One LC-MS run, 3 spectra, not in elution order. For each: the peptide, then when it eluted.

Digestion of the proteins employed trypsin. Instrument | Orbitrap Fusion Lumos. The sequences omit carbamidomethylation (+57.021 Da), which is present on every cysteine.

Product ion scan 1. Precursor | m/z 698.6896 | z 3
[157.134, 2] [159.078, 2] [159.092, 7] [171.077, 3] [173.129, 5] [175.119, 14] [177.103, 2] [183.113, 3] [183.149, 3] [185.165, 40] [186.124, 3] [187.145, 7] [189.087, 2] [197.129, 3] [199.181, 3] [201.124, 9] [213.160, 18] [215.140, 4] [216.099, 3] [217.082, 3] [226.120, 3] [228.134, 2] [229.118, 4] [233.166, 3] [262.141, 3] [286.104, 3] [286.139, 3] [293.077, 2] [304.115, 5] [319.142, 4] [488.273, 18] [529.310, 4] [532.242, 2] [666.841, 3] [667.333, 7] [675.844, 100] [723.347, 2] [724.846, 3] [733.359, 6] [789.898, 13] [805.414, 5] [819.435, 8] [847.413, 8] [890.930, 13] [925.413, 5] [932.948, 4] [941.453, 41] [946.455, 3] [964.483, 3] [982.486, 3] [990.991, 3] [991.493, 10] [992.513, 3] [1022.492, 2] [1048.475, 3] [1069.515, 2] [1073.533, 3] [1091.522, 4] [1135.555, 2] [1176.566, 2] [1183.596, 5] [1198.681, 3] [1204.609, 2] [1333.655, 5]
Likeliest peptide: LVTSDIDPYDRPFLTGER (confidence 99%)
Interpreted peaks: internal TG at 159.08 | internal TS-18 at 171.08 | internal VT-28 at 173.13 | y1 at 175.12 | internal VT-18 at 183.11 | a2 at 185.17 | internal LT-28 at 187.15 | internal TS at 189.09 | internal LT-18 at 197.13 | internal VT at 201.12 | b2 at 213.16 | internal LT at 215.14 | internal DI at 229.12 | internal TSD-18 at 286.10 | internal TSD at 304.12 | y8^2 at 488.27 | y11-18^2 at 666.84 | y11-17^2 at 667.33 | y11^2 at 675.84 | y12-17^2 at 724.85 | y12^2 at 733.36 | y13^2 at 789.90 | y7 at 819.44 | y14^2 at 847.41 | y15^2 at 890.93 | y16-17^2 at 932.95 | y16^2 at 941.45 | y17^2 at 990.99 | y9-17 at 1073.53 | y11-17 at 1333.66
tR = 48.1 min

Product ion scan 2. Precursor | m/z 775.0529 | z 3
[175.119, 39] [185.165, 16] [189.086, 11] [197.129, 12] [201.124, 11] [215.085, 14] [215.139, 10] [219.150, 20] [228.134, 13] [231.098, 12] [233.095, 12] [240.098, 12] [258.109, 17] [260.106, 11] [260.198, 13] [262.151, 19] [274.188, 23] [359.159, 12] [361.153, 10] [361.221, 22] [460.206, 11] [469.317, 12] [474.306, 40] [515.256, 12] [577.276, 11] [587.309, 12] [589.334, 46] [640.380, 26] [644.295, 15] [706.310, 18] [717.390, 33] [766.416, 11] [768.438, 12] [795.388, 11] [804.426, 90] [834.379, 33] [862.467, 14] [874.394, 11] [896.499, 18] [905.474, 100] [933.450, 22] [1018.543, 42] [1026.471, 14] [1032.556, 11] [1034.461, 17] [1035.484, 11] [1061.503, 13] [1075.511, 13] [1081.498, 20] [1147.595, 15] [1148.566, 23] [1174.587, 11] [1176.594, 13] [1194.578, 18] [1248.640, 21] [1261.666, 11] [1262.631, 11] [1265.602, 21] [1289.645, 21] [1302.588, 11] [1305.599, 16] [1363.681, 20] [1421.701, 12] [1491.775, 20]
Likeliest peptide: GAMTTEQIKN[Deamidated]TELTSQDIVSR (confidence 98%)
Interpreted peaks: y1 at 175.12 | internal TS at 189.09 | internal LT-18 at 197.13 | internal MT-18 at 215.09 | internal LT at 215.14 | internal TE at 231.10 | internal MT at 233.10 | internal EQ-18 at 240.10 | internal EQ at 258.11 | b3 at 260.11 | y2 at 262.15 | internal TEQ at 359.16 | b4 at 361.15 | y3 at 361.22 | internal TTEQ at 460.21 | y4 at 474.31 | y5 at 589.33 | b12-18^2 at 644.30 | y6 at 717.39 | y7 at 804.43 | y8 at 905.47 | y9 at 1018.54 | b10 at 1075.51 | y10 at 1147.60 | y11 at 1248.64 | b12 at 1305.60 | y12 at 1363.68 | y13 at 1491.78
tR = 41.1 min

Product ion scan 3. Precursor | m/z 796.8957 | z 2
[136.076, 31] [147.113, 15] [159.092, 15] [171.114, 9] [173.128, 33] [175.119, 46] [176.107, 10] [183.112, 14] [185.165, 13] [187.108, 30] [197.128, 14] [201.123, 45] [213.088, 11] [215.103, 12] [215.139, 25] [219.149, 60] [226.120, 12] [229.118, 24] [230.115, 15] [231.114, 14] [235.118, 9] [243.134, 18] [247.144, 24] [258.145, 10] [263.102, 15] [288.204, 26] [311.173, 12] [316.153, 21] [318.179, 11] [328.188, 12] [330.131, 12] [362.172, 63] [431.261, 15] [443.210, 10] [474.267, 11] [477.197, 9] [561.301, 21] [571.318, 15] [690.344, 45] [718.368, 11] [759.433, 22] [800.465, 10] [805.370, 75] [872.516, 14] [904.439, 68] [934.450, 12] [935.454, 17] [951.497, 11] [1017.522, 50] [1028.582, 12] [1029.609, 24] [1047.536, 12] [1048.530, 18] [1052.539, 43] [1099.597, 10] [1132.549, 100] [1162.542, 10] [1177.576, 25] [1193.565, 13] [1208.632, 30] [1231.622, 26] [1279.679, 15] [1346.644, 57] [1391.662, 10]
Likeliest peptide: VFN[Deamidated]VDLVDESGEIR (confidence 99%)
Interpreted peaks: y1 at 175.12 | internal N[Deamidated]V-28 at 187.11 | internal DL-28 at 201.12 | internal N[Deamidated]V at 215.10 | internal EI-28 at 215.14 | a2 at 219.15 | internal DL at 229.12 | internal EI at 243.13 | b2 at 247.14 | internal FN[Deamidated] at 263.10 | y2 at 288.20 | internal VDL at 328.19 | internal N[Deamidated]VD at 330.13 | b3 at 362.17 | y4 at 474.27 | internal FN[Deamidated]VD at 477.20 | y5 at 561.30 | y6 at 690.34 | y7 at 805.37 | y8 at 904.44 | y9 at 1017.52 | y10 at 1132.55 | y11 at 1231.62 | y12 at 1346.64
tR = 53.9 min